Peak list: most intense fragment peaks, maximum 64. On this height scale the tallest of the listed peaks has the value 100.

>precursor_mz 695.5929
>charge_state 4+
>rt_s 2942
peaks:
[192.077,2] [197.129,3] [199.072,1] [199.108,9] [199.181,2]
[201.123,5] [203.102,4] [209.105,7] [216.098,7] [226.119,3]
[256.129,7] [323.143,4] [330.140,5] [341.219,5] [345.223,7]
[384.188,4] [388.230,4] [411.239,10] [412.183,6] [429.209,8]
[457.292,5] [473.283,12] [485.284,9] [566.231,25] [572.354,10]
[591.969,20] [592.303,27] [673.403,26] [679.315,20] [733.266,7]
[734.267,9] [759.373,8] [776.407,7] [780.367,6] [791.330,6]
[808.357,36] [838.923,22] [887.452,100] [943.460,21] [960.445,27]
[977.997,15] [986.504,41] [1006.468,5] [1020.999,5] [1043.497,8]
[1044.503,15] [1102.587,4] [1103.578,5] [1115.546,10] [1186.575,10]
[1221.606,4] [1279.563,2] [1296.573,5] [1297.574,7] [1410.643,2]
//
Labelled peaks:
m/z 199.108: int(PT)
m/z 209.105: b2
m/z 216.098: int(NT)
m/z 256.129: int(TPG)
m/z 323.143: b3
m/z 388.230: y3
m/z 485.284: int(NTLR)
m/z 566.231: b5
m/z 591.969: y15^3
m/z 592.303: y15^3 13C
m/z 679.315: b6
m/z 759.373: y6
m/z 780.367: a7
m/z 791.330: b7-NH3
m/z 808.357: b7
m/z 838.923: y14^2
m/z 887.452: y15^2
m/z 977.997: y17-NH3^2
m/z 986.504: y17^2
Proposed sequence: AHNNELEPTPGNTLRQTFENQVNR - fairly confident, 90%
Mods: none
Formula: C116H183N39O41
Theoretical neutral mass: 2778.3434 Da
Cleavages seen: 9 of 23
Protein: DNA-directed RNA polymerase II subunit RPB1 (Polr2a, P08775)
Location: 720-743
Taxon: Mus musculus
Order not shown by the fragments: A1-H2, N4-E5, P8-T9, G11-F18, E19-Q21, V22-R24

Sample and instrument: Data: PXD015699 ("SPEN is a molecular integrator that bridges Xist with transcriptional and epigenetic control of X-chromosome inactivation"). Sample source (organism): Mus musculus. Experimental condition: material: nuclear extract; extract: GFP-trap immunoprecipitate. Enzyme: trypsin. Note that the data were acquired on Q Exactive HF-X with HCD fragmentation.